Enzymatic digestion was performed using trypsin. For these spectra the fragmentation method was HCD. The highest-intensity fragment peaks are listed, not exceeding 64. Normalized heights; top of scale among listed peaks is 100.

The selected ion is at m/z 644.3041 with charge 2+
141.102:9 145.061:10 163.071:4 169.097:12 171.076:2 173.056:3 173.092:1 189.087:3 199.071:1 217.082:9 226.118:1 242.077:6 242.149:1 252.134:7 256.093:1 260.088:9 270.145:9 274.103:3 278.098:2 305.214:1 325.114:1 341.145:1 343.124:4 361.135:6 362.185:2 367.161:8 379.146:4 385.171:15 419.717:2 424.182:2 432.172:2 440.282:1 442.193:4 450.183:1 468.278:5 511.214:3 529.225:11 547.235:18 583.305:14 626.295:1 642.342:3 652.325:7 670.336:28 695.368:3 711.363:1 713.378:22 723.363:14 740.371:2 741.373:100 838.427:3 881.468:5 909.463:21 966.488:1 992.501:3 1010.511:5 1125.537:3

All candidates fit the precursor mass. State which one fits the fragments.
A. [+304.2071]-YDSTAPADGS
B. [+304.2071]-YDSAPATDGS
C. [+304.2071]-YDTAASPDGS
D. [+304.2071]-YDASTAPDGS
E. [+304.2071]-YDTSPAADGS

(B)
Matching the b and y ions to the spectrum gives 7 for A, 13 for B, 6 for C, 8 for D and 6 for E.

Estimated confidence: 99%
Fragment matches: 741.373: b4; 670.336: b3; 713.378: a4; 909.463: b6; 547.235: y6; 385.171: PATD internal; 723.363: b4-H2O; 583.305: b2; 169.097: AP internal; 529.225: y6-H2O; 145.061: y2-H2O; 270.145: PAT internal; 141.102: AP-CO internal; 260.088: y3-H2O; 217.082: TD internal; 652.325: b3-H2O; 252.134: PAT-H2O internal; 361.135: y4-H2O; 468.278: b1; 881.468: a6; 1010.511: b7; 163.071: y2; 442.193: PATDG internal; 379.146: y4; 274.103: DSA internal; 838.427: b5; 1125.537: b8; 173.056: DG internal; 189.087: TD-CO internal; 992.501: b7-H2O; 642.342: a3; 432.172: y5-H2O; 278.098: y3; 440.282: a1; 173.092: AT internal; 256.093: DSA-H2O internal; 199.071: TD-H2O internal; 305.214: intact tag; 450.183: y5